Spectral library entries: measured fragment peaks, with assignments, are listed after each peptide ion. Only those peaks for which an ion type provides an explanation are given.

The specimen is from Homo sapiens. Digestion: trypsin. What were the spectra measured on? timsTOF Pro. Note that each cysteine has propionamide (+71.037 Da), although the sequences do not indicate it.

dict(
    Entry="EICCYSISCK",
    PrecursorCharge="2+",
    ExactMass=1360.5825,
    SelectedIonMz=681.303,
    Mz=np.array([215.140,321.107,321.159,349.101,399.173,408.193,417.181,512.164,521.275,560.237,573.219,599.197,608.309,753.360,771.371,823.313,945.416,1119.461]),
    ab=np.array([13,10,22,8,20,73,14,11,30,45,6,7,77,5,100,6,72,57]),
    ion=["a2","CC-28 internal","y2","CC internal","b3-18","y3","b3","CCY internal","y4","y8^2+","b4-18","CCYS internal","y5","y6-18","y6","b6-18","y7","y8"]
)
Assignment confidence: very strong

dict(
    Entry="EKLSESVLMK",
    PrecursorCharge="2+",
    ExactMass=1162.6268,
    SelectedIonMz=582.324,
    Mz=np.array([240.134,278.157,304.115,353.218,371.229,391.239,517.800,569.304,573.317,577.340,674.348,706.379,773.400,793.413,906.495]),
    ab=np.array([24,16,11,15,20,32,26,10,31,34,16,17,12,94,100]),
    ion=["b2-18","y2","SES internal","b3-18","b3","y3","y9^2+","b5-18","parent-18^2+","y5","b6","y6","b7","y7","y8"]
)
Assignment confidence: very strong